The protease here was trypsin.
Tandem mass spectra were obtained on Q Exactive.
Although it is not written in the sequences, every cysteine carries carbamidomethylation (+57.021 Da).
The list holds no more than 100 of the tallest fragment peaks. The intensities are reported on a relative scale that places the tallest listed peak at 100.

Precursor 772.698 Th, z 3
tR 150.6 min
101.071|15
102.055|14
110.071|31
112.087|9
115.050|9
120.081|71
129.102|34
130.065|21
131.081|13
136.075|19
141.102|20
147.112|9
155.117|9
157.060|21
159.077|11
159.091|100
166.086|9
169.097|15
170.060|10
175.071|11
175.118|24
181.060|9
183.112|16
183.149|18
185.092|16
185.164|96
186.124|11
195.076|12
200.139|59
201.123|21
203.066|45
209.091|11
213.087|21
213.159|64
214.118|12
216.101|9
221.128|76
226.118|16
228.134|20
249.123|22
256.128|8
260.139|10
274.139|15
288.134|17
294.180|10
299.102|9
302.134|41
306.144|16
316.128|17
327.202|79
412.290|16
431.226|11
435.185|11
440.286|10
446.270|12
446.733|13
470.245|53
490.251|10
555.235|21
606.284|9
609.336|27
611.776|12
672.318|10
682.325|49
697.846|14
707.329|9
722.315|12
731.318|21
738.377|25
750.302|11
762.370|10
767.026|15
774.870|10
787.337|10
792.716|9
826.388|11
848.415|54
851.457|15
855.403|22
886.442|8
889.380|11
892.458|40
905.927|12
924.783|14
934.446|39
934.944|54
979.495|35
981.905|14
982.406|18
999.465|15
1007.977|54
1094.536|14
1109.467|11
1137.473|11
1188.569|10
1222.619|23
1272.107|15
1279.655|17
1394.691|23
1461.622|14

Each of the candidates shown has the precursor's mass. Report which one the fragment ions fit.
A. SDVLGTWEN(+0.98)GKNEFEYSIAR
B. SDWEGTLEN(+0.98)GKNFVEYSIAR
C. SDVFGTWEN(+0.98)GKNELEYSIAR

Pick C, SDVFGTWEN(+0.98)GKNELEYSIAR.

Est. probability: 98%
Peak annotations:
ion	m/z
imm E	102.055
imm R-NH3	112.087
imm F	120.081
imm Y	136.075
imm W	159.091
a2	175.071
y1	175.118
b2	203.066
a3	274.139
internal FGT-H2O	288.134
b3	302.134
internal FGT	306.144
y4	446.270
y5	609.336
b11++	611.776
y17+++	672.318
y12++	697.846
y6	738.377
y13++	762.370
precursor-NH3+++	767.026
y7	851.457
y14++	855.403
y15++	905.927
y16++	934.446
y16++ isotope	934.944
y17-NH3++	999.465
y17++	1007.977
y9	1094.536
y10	1222.619
y11	1279.655
y12	1394.691